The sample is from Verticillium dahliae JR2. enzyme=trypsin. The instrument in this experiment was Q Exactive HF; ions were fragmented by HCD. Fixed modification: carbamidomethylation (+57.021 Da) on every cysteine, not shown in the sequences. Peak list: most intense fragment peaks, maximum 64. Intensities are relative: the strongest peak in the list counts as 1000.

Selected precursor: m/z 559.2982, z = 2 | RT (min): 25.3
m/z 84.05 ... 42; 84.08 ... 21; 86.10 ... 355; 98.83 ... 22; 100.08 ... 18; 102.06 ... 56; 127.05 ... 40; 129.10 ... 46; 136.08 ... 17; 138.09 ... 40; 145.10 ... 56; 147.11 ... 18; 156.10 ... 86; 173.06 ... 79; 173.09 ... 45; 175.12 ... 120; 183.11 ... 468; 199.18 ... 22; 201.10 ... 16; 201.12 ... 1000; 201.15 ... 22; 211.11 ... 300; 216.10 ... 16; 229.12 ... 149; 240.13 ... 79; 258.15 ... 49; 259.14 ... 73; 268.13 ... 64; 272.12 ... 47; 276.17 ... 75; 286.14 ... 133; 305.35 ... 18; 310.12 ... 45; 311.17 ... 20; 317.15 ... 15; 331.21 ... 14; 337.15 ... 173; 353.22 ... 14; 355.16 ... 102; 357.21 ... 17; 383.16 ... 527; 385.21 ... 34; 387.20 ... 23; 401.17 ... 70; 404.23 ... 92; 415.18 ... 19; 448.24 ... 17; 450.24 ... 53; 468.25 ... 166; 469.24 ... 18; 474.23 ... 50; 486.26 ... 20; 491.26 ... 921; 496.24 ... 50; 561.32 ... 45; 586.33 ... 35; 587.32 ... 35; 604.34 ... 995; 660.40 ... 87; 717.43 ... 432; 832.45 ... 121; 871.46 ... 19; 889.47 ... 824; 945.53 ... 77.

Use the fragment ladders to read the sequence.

Since the precursor at m/z 559.2982 has charge 2+, its neutral mass is 1116.582 Da.

y ladder (C-terminus first), start = water + proton (19.018):
y1 175.12: +156.10 = R
y2 276.17: +101.05 = T
y3 404.23: +128.06 = Q
y4 491.26: +87.03 = S
y5 604.34: +113.08 = L/I
y6 717.43: +113.09 = L/I
y7 832.45: +115.02 = D
y8 889.47: +57.02 = G
The last y ion falls 228.12 short of MH+, which corresponds to a mass that would fit D + L/I, or E + V

b series | from N-terminus | start H+ (1.007):
b2 229.12: +228.11 = a mass that would fit D + L/I, or E + V, or M + P
b3 286.14: +57.02 = G
b4 401.17: +115.03 = D

Reading, N- to C-terminus: {228.11}GDLLSQTR (unresolved stretches are given as masses). L is written for L/I.

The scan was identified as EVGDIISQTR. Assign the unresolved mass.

EV weighs 228.111, for the gap of 228.11.
The peptide's calculated mass is 1116.578 Da.

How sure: firm
Fragment annotation: 84.05 is immonium E-18; 86.10 is immonium L/I; 102.06 is a1; 173.06 is GD internal; 175.12 is y1; 201.12 is a2; 211.11 is b2-18; 216.10 is SQ internal; 229.12 is b2; 258.15 is a3; 259.14 is y2-17; 268.13 is b3-18; 272.12 is VGD internal; 276.17 is y2; 286.14 is b3; 317.15 is SQT internal; 383.16 is b4-18; 385.21 is VGDI internal; 387.20 is y3-17; 401.17 is b4; 404.23 is y3; 474.23 is y4-17; 491.26 is y4; 496.24 is b5-18; 586.33 is y5-18; 587.32 is y5-17; 604.34 is y5; 717.43 is y6; 832.45 is y7; 871.46 is y8-18; 889.47 is y8